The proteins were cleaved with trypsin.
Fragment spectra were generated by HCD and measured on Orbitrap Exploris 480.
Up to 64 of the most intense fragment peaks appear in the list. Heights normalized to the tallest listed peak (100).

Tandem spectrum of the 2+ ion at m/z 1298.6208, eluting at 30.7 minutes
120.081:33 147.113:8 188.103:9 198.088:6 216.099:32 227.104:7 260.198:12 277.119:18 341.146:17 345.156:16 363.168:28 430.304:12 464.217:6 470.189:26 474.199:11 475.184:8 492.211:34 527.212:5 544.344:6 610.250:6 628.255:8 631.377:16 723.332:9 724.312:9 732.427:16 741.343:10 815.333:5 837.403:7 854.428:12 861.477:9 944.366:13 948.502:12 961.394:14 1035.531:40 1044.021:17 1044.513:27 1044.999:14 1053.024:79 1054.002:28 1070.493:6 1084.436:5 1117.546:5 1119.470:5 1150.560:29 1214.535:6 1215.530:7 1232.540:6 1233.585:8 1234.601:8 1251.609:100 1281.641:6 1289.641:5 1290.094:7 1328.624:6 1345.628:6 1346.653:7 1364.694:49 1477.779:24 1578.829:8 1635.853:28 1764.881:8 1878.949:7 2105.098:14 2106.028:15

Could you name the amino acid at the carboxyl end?
Residue: lysine (K).

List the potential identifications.
NTFEPENEGTLITDSSETSNGIIK (99%)

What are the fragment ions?
y1+ 147.113
y2+ 260.198
y4+ 430.304
y5+ 544.344
y6+ 631.377
y7+ 732.427
y8+ 861.477
y9+ 948.502
y10+ 1035.531
y11+ 1150.560
y12+ 1251.609
y13+ 1364.694
y14+ 1477.779
y15+ 1578.829
y16+ 1635.853
y17+ 1764.881
y18+ 1878.949
y20++ 1053.024
y21++ 1117.546
b2+ 216.099
b3+ 363.168
b4+ 492.211
b8+ 961.394
b10+ 1119.470
b11+ 1232.540
b12+ 1345.628
y12-H2O+ 1233.585
y20-H2O++ 1044.021
y20-NH3++ 1044.513
b2-H2O+ 198.088
b3-H2O+ 345.156
b4-H2O+ 474.199
b4-NH3+ 475.184
b7-NH3+ 815.333
b8-NH3+ 944.366
b11-H2O+ 1214.535
b11-NH3+ 1215.530
a2+ 188.103
a4+ 464.217
prec-NH3++ 1290.094
int. EP 227.104
int. FE 277.119
int. PEN 341.146
int. EPEN 470.189
int. PENEG 527.212
int. PENEGT 628.255
F immonium 120.081

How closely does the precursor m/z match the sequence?
Error in ppm: +3.2 (calculated m/z 1298.6167).

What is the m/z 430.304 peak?
The annotation at m/z 430.304 is y4+, which stands for the last 4 residues (GIIK), charge 1+.

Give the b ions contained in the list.
b2, b3, b4, b8, b10, b11 and b12.